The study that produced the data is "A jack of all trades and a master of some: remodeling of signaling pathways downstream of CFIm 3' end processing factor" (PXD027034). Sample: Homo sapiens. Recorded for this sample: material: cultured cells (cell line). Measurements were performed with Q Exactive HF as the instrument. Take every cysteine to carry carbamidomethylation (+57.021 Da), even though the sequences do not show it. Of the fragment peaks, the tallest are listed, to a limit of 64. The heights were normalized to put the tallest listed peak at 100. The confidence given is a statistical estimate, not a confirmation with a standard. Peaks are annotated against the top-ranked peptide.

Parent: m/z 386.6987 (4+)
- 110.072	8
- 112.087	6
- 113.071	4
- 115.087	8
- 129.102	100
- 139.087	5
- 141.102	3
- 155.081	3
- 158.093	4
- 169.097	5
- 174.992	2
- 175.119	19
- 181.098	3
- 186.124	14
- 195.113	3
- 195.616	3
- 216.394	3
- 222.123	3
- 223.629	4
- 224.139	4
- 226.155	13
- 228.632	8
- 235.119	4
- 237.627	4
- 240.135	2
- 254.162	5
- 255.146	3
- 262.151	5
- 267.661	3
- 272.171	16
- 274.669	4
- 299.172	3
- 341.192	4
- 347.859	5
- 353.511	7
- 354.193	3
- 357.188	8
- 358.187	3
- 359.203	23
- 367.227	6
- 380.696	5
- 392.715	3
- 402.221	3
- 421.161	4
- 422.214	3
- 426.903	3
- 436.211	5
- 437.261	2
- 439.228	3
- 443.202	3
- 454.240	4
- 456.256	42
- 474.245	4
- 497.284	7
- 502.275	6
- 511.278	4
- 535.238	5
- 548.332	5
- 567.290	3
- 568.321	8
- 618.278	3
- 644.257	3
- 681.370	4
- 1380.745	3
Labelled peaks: none made
Top candidate: not identified
Neutral mass: 1542.766 Da